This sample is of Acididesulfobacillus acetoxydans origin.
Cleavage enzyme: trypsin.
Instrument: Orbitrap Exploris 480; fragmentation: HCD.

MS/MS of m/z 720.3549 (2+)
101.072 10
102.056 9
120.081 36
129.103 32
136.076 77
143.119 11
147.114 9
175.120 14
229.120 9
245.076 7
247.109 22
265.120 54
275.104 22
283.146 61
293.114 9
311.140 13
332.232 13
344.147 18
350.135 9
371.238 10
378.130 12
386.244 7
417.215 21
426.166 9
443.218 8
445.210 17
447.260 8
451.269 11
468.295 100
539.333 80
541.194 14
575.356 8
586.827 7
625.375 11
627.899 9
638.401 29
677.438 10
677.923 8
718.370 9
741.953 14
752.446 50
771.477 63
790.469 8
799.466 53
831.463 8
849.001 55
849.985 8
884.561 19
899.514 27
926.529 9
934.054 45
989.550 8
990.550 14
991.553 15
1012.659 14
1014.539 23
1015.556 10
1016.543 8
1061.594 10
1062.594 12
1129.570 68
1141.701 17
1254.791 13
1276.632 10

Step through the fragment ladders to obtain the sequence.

Precursor neutral mass is 1438.695 Da (m/z 720.3549, charge state 2+).

From a start of water plus a proton (19.018), the y ions read from the C-terminal end:
y1 175.120: +156.102 = R
y3 371.238: +196.118 = a gap, perhaps P + V
y4 468.295: +97.057 = P
y5 539.333: +71.038 = A
y6 638.401: +99.068 = V
y7 752.446: +114.045 = N
y8 899.514: +147.068 = F
y9 1014.539: +115.025 = D
y10 1129.570: +115.031 = D
y11 1276.632: +147.062 = F
Between the last y ion and the whole peptide (MH+): 163.07 = Y

b ladder, starting at 1.007 for a proton, read from the N-terminus:
b2 311.140: +310.133 = a gap, perhaps F + Y
b3 426.166: +115.026 = D
b4 541.194: +115.028 = D

The steps fix YFDDFNVAP[196.118]R, where a mass stands for residues that they leave open.

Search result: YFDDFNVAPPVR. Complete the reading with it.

- PV: calculated 196.121, observed 196.118
Calculated mass 1438.688 Da; observed 1438.695 Da.

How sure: 99%
Interpreted peaks: y1+ at 175.120 | y3+ at 371.238 | y4+ at 468.295 | y5+ at 539.333 | y6+ at 638.401 | y7+ at 752.446 | y8+ at 899.514 | y9+ at 1014.539 | y10+ at 1129.570 | y11+ at 1276.632 | b2+ at 311.140 | b3+ at 426.166 | b4+ at 541.194 | y4-NH3+ at 451.269 | a2+ at 283.146 | internal-FDD at 378.130 | Imm-F at 120.081 | Imm-Y at 136.076
Apparently also in the isolation window: EYGLVDEVIEKIPVKDGKK, charge 3, m/z 720.41; its peaks: y1+ at 147.114 | b2+ at 293.114 | y3+ at 332.232 | b3+ at 350.135 | y4+ at 447.260 | y5+ at 575.356 | y7+ at 771.477 | y8+ at 884.561 | y9+ at 1012.659 | y10+ at 1141.701 | y11+ at 1254.791